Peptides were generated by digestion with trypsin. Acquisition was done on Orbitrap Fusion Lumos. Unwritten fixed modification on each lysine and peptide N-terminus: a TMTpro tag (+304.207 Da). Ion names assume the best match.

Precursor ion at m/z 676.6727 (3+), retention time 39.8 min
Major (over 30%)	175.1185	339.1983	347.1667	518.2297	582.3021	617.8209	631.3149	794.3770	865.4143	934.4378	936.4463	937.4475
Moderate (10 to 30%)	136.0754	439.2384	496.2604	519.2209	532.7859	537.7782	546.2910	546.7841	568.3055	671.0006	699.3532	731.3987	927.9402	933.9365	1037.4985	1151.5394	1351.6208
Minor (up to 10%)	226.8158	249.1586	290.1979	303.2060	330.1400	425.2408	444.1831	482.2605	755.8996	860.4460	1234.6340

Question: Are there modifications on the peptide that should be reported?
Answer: Modified: yes (deamidation on Q5).

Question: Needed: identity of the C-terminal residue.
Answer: R (arginine).

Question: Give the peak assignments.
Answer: y1 at 175.1185; y3 at 347.1667; y5 at 518.2297; y6 at 631.3149; y7 at 794.3770; y8 at 865.4143; y9 at 936.4463; y10 at 1037.4985; y11 at 1151.5394; y13 at 1351.6208; b3^2 at 339.1983; b5^2 at 439.2384; b6^2 at 496.2604; b7^2 at 546.7841; b8^2 at 582.3021; b9 at 1234.6340; b9^2 at 617.8209; b10^2 at 699.3532; b11^2 at 755.8996; y3-17 at 330.1400; y4-17 at 444.1831; b4-17 at 731.3987; b5-17 at 860.4460; b7-18^2 at 537.7782; prec-17^3 at 671.0006; immonium Y at 136.0754

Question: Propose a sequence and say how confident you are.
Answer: RTDAQ(deam)NTAAYIGNGDR - 0.98

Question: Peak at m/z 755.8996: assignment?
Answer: m/z 755.8996 = b11^2; the first 11 residues (RTDAQNTAAYI), charge 2+.

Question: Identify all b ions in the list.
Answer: b3, b5, b6, b7, b8, b9, b10 and b11.